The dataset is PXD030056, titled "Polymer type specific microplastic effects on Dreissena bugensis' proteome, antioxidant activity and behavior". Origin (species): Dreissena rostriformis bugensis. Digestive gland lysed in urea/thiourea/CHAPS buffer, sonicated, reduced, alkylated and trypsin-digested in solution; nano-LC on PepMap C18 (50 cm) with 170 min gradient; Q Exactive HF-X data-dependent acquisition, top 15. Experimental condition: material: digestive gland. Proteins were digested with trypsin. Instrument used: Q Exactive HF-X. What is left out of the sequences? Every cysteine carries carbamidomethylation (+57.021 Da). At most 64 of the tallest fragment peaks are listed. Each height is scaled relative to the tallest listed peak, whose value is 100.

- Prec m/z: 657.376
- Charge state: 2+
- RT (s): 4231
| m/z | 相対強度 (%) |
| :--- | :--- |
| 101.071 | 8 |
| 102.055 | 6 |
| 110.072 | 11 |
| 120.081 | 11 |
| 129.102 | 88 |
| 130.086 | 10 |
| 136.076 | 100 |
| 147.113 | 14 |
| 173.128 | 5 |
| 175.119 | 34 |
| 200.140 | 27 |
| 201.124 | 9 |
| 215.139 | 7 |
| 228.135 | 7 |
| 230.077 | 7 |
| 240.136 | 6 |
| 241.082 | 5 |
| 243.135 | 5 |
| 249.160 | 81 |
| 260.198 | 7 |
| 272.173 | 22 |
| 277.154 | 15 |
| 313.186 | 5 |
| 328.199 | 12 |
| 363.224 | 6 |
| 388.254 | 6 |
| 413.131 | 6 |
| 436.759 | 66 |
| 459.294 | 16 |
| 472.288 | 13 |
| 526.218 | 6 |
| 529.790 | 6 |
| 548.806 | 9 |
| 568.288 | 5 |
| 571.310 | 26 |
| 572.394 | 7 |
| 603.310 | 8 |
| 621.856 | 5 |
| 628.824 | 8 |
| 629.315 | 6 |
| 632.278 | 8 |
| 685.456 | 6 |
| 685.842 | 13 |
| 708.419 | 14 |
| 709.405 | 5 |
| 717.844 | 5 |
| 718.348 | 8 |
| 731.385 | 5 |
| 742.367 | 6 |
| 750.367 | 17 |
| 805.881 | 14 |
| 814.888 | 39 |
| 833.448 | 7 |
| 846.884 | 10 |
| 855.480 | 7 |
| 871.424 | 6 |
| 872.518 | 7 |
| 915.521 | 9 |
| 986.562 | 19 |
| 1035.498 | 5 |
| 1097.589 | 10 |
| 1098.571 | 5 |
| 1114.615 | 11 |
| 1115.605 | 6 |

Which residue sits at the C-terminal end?
That is lysine (K).

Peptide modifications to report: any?
None.

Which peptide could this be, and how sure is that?
AKQADDIIAQLK, near certain, 99%

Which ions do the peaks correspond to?
101.07 [imm Q], 129.10 [y1-H2O], 130.09 [y1-NH3], 147.11 [y1], 200.14 [b2], 260.20 [y2], 328.20 [b3], 388.25 [y3], 459.29 [y4], 548.81 [y10-H2O^2], 621.86 [y11^2], 685.46 [y6], 742.37 [b7], 915.52 [y8], 986.56 [y9], 1097.59 [y10-NH3], 1114.62 [y10]

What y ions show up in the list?
y1, y2, y3, y4, y6, y8, y9, y10 and y11.

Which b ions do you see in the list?
b2, b3 and b7.

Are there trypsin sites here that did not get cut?
1, C-terminal to K2.

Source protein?
tRNA-binding domain-containing protein (DPMN_060387, A0A9D4C5N4, Dreissena polymorpha), residues 49 to 60 (other genes whose proteins hold it: 1).